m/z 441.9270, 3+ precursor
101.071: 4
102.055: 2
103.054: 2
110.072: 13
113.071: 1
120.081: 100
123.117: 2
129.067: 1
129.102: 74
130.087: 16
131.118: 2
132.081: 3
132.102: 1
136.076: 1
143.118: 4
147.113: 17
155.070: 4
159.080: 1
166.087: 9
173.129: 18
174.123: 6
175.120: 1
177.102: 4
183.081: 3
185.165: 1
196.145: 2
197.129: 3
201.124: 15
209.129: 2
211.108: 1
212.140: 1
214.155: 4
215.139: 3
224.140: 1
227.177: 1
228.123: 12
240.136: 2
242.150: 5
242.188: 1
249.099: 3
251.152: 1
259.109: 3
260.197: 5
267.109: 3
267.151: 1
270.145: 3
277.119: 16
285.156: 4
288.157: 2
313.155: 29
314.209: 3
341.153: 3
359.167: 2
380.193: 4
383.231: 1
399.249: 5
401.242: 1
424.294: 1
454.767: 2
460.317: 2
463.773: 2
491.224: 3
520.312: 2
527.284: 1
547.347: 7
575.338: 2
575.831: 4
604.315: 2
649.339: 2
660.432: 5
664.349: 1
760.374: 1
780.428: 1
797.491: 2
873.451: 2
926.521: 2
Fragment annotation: y1 at 147.113, y2 at 260.197, y4 at 460.317, y5 at 547.347, y6 at 660.432, y7 at 797.491, y7^2 at 399.249, y8^2 at 463.773, y9^2 at 520.312, b2 at 285.156, b4 at 527.284, b5 at 664.349, y1-NH3 at 130.087, y2-H2O at 242.188, y8-H2O^2 at 454.767, y10-H2O^2 at 575.338, y10-NH3^2 at 575.831, a1 at 129.102, int(ISS-H2O) at 270.145, int(ISS) at 288.157, int(SLI) at 314.209, int(IEH) at 380.193, int(ISSL) at 401.242, imm. Q at 101.071, imm. E at 102.055, imm. H at 110.072
Candidate sequences:
  [Carbamidomethyl]-VQIEHISSLIK (prob. 0.75)
Neutral mass: 1322.759 Da

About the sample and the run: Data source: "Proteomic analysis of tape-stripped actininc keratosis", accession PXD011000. The sample material stems from Homo sapiens. Sample conditions: material: skin stratum corneum (tape strip); clinical group: actinic keratosis lesion. Proteolysis: trypsin. Note that the data were acquired on Q Exactive with HCD fragmentation.